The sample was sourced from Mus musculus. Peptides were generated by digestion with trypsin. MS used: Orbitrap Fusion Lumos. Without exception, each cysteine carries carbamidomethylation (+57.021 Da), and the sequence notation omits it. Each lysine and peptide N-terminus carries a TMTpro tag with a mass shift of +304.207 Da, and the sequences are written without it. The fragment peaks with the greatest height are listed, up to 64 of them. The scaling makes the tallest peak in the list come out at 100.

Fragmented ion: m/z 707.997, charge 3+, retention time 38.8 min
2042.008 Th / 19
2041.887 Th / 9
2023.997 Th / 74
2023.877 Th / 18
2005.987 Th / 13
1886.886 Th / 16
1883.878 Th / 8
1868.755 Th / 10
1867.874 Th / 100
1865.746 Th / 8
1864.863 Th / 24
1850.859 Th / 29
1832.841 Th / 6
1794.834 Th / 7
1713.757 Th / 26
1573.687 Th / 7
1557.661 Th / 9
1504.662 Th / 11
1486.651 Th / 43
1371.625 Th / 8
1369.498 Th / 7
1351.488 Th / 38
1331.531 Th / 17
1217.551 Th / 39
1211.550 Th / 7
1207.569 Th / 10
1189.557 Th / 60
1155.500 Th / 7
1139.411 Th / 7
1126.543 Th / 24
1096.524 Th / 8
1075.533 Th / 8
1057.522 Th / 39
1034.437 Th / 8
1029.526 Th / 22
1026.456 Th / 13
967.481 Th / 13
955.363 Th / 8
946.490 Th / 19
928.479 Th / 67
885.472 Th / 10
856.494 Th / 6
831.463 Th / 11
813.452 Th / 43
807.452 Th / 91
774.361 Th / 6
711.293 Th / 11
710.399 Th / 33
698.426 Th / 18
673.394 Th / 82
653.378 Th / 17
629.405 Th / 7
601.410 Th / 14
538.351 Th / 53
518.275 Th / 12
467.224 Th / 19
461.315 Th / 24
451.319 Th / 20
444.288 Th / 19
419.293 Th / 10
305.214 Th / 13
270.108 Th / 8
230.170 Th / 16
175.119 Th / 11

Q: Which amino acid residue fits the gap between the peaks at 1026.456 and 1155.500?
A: Measured gap 129.044 versus residue mass 129.043: a match to glutamate (E).

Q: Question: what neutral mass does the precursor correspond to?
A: Using (m/z − 1.00728) × 3, the mass is 2120.969 Da.

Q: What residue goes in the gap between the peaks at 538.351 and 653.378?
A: Spacing 115.027 -> aspartate (D), residue mass 115.027.

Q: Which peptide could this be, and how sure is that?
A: RPAS(+79.97)DDECPGDSK - 0.99

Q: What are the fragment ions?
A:
- y1, 451.319
- y2, 538.351
- y3, 653.378
- y4, 710.399
- y5, 807.452
- y6, 967.481
- y7, 1096.524
- y8, 1211.550
- b1, 461.315
- b3, 629.405
- b6, 1026.456
- b7, 1155.500
- b4-H3PO4, 698.426
- b5-H3PO4, 813.452
- b6-H3PO4, 928.479
- b7-H3PO4, 1057.522
- b8-H3PO4, 1217.551
- b10-H3PO4, 1371.625
- b11-H3PO4, 1486.651
- b12-H3PO4, 1573.687
- a3, 601.410
- internal PGD, 270.108
- intact tag, 305.214